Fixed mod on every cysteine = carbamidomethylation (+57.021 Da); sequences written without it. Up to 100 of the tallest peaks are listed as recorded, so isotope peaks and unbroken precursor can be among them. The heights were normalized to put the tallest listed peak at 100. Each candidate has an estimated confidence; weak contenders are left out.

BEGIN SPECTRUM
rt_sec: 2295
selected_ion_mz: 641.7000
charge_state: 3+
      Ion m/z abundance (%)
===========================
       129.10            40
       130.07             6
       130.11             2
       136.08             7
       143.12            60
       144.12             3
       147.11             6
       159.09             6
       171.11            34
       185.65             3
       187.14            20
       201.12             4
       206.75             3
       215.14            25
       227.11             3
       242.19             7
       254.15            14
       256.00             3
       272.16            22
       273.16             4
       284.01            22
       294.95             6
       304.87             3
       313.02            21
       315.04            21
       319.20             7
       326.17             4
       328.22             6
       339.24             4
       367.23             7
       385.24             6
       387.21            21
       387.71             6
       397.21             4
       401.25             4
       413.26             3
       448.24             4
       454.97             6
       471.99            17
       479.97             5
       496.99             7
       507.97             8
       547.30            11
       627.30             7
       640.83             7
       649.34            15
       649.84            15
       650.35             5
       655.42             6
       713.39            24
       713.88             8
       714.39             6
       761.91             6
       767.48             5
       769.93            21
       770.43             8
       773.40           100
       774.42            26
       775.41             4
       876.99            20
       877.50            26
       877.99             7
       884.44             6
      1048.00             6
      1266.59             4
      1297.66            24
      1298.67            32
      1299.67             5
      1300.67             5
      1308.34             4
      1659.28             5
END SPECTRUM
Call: GITLLKPGLEQPEVEATK
Match confidence: confident, 99%
Modifications: none
Molecular formula: C86H147N21O28
Precursor error: +3.0 ppm
Explained intensity: 70%
Backbone bonds with an ion: 10 of 17
From protein: Mevalonate kinase (MVK, Q03426)
Assignments: y7 = 773.40; a2 = 143.12; y1-H2O = 129.10; b2 = 171.11; y12 isotope = 1298.67; int(IT) = 215.14; y12 = 1297.66; y13++ = 713.39; b3 = 272.16; y7++ = 387.21; y14++ = 769.93; int(IT-CO) = 187.14; y16++ = 876.99; y12++ = 649.34; y12++ isotope = 649.84; b3-H2O = 254.15; y5 = 547.30; y13++ isotope = 713.88; y14++ isotope = 770.43; int(PEVEAT) = 627.30; int(LK) = 242.19; b4-H2O = 367.23; y3 = 319.20; y7++ isotope = 387.71; y8-NH3 = 884.44; int(ITL) = 328.22; y13++ 2nd isotope = 714.39; y1 = 147.11; b4 = 385.24; y12 2nd isotope = 1299.67; y12 3rd isotope = 1300.67; b3 isotope = 273.16; y4 = 448.24; int(LKP) = 339.24; int(PGLE) = 397.21; int(PEV) = 326.17; a2 isotope = 144.12; y1-H2O isotope = 130.11

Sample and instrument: The sample derives from Homo sapiens. The spectra were recorded with HCD fragmentation.